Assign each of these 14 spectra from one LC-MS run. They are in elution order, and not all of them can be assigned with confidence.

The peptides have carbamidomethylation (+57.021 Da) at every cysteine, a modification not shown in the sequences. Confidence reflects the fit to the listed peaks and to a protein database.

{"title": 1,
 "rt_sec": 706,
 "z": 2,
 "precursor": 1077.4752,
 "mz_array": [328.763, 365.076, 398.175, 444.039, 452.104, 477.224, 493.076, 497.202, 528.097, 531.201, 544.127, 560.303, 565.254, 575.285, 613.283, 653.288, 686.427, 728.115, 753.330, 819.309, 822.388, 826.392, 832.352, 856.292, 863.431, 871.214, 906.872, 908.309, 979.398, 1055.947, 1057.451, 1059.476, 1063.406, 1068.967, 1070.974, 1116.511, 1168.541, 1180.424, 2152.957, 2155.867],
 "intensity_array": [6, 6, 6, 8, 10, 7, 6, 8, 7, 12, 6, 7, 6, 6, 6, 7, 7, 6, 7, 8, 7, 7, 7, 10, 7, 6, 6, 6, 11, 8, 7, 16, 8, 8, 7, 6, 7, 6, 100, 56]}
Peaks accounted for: no ion series assigned
Assignment: no reliable match

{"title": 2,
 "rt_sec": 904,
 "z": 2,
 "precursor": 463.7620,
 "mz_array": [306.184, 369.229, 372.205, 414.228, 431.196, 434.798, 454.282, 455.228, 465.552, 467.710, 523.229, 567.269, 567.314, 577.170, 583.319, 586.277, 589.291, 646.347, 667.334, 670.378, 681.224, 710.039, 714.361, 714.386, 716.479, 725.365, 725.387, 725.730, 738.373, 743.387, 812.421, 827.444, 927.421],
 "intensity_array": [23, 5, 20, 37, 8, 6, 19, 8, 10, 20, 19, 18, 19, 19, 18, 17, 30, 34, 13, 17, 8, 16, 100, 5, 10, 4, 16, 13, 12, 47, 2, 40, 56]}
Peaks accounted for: 454.282 [y4], 583.319 [y5 +E], 714.361 [y6 +M], 827.444 [y7 +L], 414.228 [y7^2+], 455.228 [b4-H2O], 431.196 [internal MEAV]
Assignment: VLMEAVHK (confidence 85%); or something unlisted (confidence 15%)
Modified residues: none
Formula: C41H71N11O11S
Mass error: +4.2 ppm

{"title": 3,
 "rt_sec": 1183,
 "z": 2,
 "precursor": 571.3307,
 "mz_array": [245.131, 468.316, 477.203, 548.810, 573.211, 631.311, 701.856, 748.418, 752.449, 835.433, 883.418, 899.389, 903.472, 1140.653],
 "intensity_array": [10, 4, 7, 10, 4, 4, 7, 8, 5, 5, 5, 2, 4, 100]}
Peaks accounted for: no ion series assigned
Assignment: unidentified

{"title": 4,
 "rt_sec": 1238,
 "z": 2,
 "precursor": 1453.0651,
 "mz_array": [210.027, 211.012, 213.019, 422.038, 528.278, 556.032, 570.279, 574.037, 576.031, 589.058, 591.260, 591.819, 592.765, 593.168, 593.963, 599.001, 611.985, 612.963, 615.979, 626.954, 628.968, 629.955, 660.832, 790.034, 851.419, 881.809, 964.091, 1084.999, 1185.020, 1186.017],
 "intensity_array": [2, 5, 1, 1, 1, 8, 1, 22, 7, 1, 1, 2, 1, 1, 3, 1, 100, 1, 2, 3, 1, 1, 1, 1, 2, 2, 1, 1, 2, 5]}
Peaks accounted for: no ion series assigned
Assignment: no reliable match

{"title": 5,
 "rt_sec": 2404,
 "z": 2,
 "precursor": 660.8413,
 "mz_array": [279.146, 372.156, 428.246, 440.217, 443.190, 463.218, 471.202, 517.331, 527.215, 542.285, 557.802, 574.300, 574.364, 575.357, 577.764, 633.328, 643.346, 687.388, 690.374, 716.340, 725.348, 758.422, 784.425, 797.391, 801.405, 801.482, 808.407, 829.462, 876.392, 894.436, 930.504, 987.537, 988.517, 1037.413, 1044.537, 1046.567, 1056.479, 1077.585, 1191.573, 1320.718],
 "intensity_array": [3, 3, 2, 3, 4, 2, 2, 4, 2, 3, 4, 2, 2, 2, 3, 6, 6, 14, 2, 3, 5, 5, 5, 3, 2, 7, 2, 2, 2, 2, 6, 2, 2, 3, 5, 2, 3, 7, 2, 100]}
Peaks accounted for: no ion series assigned
Assignment: no peptide assigned

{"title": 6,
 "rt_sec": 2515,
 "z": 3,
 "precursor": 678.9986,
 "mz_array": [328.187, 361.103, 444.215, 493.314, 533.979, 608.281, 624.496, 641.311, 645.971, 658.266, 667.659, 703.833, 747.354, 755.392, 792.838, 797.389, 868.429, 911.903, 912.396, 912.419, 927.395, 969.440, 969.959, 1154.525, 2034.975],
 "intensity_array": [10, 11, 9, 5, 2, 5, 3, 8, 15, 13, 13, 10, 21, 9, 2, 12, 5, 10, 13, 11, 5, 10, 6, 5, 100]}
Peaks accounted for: 641.311 [y5], 868.429 [y7 +NL], 703.833 [y11^2+], 747.354 [y12^2+ +S], 911.903 [y15^2+ +DDV], 608.281 [y15^3+], 645.971 [y16^3+ +L], 328.187 [b3 +VLD], 2034.975 [prec]
Assignment: VLDDVSTHYHNLATM[Oxidation]FR (confidence 90%)
Modified residues: oxidation on M15
Formula: C89H135N25O28S
Mass error: +5.4 ppm

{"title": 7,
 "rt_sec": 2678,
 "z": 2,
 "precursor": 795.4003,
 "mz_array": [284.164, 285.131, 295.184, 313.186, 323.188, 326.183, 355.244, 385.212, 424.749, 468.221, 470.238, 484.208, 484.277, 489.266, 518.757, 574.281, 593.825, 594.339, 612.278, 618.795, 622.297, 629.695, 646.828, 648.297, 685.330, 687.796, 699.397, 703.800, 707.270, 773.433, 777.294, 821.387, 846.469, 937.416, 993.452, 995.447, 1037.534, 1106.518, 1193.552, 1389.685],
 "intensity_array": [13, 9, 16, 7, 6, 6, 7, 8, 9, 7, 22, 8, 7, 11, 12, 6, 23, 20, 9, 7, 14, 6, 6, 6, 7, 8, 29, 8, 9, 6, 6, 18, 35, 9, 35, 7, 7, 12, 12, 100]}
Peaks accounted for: no ion series assigned
Assignment: unassigned

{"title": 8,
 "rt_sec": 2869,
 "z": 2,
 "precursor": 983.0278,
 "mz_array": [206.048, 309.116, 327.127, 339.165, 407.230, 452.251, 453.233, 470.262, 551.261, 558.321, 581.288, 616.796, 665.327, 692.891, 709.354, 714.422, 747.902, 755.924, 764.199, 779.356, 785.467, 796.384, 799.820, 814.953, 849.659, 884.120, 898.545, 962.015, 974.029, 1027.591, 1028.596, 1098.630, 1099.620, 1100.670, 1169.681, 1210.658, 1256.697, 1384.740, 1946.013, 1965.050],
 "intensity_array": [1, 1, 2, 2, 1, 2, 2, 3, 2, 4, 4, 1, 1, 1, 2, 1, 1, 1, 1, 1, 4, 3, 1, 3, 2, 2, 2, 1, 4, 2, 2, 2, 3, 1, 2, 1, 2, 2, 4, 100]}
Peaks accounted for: no ion series assigned
Assignment: not identified

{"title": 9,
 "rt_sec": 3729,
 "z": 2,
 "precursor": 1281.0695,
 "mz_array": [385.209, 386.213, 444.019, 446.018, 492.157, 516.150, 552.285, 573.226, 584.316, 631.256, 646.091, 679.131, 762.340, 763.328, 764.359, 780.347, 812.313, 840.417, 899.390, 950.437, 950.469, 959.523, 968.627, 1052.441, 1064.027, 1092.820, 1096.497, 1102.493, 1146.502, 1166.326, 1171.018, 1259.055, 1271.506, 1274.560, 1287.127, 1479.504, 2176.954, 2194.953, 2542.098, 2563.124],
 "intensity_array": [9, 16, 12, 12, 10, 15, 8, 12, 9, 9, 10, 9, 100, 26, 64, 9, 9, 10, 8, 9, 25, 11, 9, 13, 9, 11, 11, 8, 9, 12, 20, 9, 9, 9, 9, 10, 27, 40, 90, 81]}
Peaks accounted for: no ion series assigned
Assignment: none found

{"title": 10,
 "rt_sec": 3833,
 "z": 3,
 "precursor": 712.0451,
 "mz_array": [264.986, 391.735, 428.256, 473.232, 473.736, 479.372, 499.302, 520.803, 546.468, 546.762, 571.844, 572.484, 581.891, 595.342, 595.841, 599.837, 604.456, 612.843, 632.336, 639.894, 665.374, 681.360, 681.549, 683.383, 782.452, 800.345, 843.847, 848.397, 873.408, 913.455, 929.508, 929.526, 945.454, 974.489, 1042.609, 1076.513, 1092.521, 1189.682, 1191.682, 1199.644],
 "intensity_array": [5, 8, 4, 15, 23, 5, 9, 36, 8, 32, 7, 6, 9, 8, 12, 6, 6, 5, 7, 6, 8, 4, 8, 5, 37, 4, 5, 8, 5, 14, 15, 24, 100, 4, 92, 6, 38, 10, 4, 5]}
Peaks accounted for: no ion series assigned
Assignment: unidentified

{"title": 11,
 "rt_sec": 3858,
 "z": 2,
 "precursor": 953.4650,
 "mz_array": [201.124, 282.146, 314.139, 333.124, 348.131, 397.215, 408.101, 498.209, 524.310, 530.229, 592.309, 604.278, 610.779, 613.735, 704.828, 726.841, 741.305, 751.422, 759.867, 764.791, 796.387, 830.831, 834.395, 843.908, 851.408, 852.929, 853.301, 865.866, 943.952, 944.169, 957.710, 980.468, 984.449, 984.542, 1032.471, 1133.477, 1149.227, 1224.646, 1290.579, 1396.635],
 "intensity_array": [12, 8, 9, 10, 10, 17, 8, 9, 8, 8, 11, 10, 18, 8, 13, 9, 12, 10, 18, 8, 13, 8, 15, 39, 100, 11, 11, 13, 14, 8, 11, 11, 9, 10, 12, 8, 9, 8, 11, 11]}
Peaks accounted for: no ion series assigned
Assignment: none found

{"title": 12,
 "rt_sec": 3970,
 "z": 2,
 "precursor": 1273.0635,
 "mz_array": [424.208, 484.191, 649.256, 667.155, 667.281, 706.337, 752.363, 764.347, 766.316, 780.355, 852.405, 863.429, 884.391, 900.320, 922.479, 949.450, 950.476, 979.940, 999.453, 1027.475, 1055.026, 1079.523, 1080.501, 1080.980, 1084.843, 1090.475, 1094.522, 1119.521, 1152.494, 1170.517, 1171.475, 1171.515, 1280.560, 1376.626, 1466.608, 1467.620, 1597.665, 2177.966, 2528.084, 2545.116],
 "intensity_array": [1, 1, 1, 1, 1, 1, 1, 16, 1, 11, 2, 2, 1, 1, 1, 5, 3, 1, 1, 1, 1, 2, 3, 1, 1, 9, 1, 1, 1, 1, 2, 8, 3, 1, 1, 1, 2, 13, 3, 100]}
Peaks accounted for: no ion series assigned
Assignment: none found

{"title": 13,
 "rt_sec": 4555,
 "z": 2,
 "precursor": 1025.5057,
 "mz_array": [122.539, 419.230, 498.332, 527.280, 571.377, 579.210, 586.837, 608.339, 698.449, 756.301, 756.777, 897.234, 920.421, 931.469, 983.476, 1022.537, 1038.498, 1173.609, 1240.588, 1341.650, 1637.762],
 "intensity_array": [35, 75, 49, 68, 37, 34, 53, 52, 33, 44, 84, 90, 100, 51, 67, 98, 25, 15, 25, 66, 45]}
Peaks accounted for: no ion series assigned
Assignment: no peptide assigned

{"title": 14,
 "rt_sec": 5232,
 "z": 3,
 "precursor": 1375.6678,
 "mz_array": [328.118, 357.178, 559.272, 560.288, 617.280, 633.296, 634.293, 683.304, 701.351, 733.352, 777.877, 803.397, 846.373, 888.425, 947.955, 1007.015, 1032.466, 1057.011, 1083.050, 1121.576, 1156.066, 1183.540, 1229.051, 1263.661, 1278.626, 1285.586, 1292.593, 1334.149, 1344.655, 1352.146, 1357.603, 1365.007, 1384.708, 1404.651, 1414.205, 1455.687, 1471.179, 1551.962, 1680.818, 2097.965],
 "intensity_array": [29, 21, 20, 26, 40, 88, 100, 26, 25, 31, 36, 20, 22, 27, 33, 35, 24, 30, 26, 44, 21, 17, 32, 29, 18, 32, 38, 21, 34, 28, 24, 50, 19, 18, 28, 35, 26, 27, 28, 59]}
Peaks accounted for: no ion series assigned
Assignment: no reliable match

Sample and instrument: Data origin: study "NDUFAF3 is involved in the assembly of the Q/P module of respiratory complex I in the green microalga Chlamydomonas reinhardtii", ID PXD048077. Organism(s): Chlamydomonas reinhardtii. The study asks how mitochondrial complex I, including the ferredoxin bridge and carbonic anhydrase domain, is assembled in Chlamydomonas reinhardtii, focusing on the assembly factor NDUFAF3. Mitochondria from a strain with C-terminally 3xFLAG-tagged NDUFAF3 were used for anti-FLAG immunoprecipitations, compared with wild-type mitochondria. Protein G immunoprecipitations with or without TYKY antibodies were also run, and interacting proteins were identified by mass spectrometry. Experimental condition: material: purified mitochondria; extract: immunoprecipitation eluate. Proteins were subjected to digestion with trypsin. For these measurements the instrument was Q Exactive.